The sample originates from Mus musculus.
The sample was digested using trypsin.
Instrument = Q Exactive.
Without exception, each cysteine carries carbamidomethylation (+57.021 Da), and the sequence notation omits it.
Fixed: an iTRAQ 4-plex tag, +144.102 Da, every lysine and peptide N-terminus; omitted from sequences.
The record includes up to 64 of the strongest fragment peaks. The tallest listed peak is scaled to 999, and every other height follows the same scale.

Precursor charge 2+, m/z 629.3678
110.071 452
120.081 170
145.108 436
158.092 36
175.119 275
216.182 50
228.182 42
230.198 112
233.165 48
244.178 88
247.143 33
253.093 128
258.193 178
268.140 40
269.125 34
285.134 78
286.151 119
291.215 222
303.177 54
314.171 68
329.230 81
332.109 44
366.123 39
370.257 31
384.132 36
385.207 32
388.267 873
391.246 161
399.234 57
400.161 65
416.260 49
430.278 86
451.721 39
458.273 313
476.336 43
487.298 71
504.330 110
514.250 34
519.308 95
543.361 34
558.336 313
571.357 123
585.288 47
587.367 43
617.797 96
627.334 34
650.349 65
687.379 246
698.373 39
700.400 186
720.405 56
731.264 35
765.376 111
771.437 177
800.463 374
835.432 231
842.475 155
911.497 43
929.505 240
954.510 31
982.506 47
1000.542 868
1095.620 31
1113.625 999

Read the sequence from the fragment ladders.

Precursor m/z = 629.3678, charge = 2+, neutral mass = 1256.721 Da.

y series from the C-terminal end, starting value H2O + H+ (19.018):
y1 175.119: +156.101 = R
y2 303.177: +128.058 = Q
y3 416.260: +113.083 = L/I
y4 487.298: +71.038 = A
y5 558.336: +71.038 = A
y6 687.379: +129.043 = E
y7 800.463: +113.084 = L/I
y8 929.505: +129.042 = E
y9 1000.542: +71.037 = A
Remaining mass between the last y ion and MH+: 257.19 = L/I with the terminal +144.10

b ions in order from the N-terminus, measured from a proton (1.007):
b1 258.193: +257.186 = L/I with the terminal +144.10
b2 329.230: +71.037 = A
b3 458.273: +129.043 = E
b4 571.357: +113.084 = L/I
b5 700.400: +129.043 = E
b6 771.437: +71.037 = A
b7 842.475: +71.038 = A
The gap from the last b ion to the whole peptide (MH+, less water) is 397.24, which corresponds to unidentified residues

LAELEAALQR, calculated mass 1256.721 Da, is the peptide that was matched. Telling L from I takes more than these masses.

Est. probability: 99%
Peak assignments:
175.12,y1
303.18,y2
416.26,y3
487.30,y4
558.34,y5
687.38,y6
800.46,y7
929.51,y8
1000.54,y9
258.19,b1
329.23,b2
458.27,b3
571.36,b4
700.40,b5
771.44,b6
842.48,b7
158.09,y1-NH3
286.15,y2-NH3
399.23,y3-NH3
911.50,y8-H2O
230.20,a1
430.28,a3
543.36,a4
314.17,int. AEL
385.21,int. LEAA
145.11,intact tag